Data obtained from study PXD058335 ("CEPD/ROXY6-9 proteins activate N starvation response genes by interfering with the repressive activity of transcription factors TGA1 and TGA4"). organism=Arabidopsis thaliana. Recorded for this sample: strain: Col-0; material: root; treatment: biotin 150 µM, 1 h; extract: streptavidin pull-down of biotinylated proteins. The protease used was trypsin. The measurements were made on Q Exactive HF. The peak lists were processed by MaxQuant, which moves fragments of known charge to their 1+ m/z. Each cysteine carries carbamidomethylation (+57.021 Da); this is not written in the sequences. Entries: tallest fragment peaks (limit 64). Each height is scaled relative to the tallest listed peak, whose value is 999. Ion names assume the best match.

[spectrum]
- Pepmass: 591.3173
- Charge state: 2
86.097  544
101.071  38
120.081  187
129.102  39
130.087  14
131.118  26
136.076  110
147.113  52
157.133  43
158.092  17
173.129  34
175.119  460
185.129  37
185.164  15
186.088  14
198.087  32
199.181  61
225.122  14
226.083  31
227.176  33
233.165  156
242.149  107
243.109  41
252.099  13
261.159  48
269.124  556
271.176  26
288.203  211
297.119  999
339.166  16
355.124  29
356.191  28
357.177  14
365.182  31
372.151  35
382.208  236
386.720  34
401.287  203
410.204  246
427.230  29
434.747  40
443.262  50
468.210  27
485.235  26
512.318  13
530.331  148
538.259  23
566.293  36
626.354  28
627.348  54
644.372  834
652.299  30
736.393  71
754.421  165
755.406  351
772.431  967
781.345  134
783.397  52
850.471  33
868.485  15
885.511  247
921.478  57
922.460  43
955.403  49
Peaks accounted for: 297.119 -> b4+; 772.431 -> y6+; 644.372 -> y5+; 269.124 -> a4+; 86.097 -> immonium L/I; 175.119 -> y1+; 755.406 -> y6-NH3+; 885.511 -> y7+; 410.204 -> b5+; 382.208 -> a5+; 288.203 -> y2+; 401.287 -> y3+; 754.421 -> y6-H2O+; 530.331 -> y4+; 781.345 -> b8+; 242.149 -> int(LQ); 199.181 -> int(LI-CO); 627.348 -> y5-NH3+; 443.262 -> y7++; 157.133 -> int(AL-CO); 243.109 -> int(QN); 434.747 -> y7-NH3++; 101.071 -> immonium Q; 185.129 -> int(AL); 372.151 -> int(QNE); 386.720 -> y6++; 227.176 -> int(LI); 198.087 -> a3+; 226.083 -> b3+; 652.299 -> b7+; 427.230 -> int(ALQN); 356.191 -> int(LQN); 485.235 -> int(LQNE); 271.176 -> y2-NH3+; 538.259 -> b6+; 158.092 -> y1-NH3+; 339.166 -> int(NEL-H2O); 868.485 -> y7-NH3+; 357.177 -> int(NEL); 186.088 -> int(GGA); 512.318 -> y4-H2O+
Sequence: [-17.0265]-QGGALQNELIR, 0.99
Modifications: cyclisation to pyroglutamate on the N-terminus
Elemental formula: C50H84N16O17
Monoisotopic mass: 1180.6200 Da
Bond coverage: 8 of 10
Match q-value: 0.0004
Neutral mass: 1180.620 Da
Stretches of unproven order: Q1-G3